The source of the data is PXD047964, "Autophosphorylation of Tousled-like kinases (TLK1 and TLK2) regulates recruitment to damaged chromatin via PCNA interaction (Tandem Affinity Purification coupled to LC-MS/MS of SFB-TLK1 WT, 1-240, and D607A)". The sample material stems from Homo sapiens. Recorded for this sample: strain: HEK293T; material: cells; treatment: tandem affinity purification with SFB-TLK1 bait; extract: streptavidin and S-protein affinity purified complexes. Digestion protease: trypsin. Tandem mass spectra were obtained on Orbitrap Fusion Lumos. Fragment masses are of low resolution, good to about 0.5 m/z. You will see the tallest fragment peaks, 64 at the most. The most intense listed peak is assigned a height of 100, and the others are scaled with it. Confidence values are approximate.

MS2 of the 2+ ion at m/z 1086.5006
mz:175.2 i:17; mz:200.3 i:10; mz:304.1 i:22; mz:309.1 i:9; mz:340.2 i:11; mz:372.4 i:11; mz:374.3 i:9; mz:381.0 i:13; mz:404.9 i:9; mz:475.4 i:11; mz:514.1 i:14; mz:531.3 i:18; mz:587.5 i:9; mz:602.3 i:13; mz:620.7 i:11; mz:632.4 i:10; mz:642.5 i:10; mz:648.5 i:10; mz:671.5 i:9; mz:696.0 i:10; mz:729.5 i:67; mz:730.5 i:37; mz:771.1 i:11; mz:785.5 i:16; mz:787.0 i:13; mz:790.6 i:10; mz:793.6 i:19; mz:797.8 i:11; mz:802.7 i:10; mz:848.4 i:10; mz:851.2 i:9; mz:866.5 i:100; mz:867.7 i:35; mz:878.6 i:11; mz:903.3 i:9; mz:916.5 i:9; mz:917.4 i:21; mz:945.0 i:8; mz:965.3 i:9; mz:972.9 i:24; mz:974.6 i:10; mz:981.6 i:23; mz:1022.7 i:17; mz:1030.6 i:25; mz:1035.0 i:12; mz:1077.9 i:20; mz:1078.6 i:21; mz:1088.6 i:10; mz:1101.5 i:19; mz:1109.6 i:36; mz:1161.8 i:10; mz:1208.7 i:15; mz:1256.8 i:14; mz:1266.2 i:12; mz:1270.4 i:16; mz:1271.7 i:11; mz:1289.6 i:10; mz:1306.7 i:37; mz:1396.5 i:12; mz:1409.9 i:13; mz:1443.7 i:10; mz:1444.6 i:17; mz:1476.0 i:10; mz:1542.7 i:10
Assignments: 175.2 [y1 +R], 304.1 [y2 +E], 531.3 [y4 +LN], 632.4 [y5 +T], 729.5 [y6 +P], 866.5 [y7 +H], 981.6 [y8 +D], 1109.6 [y9 +K], 1256.8 [y10 +F], 793.6 [y13 2+ +NSQ], 851.2 [y14 2+ +D], 916.5 [b8], 1306.7 [b11 +FKD], 1443.7 [b12 +H], 771.1 [b13 2+ +P], 1289.6 [b11-NH3], 730.5 [y6 isotope], 867.7 [y7 isotope]
Suggested sequence: IN(deam)NEDNSQFKDHPTLNER
Confidence in the match: 0.45
Other contenders: INN(deam)EDNSQFKDHPTLNER (0.30); INNEDNSQ(deam)FKDHPTLNER (0.15); INNEDN(deam)SQFKDHPTLNER (0.05)
Localization is not certain.
Source protein: Serine/threonine-protein kinase tousled-like 1 (TLK1, Q9UKI8)
Location: 438-455
Taxon: Homo sapiens
Measured neutral mass: 2170.987 Da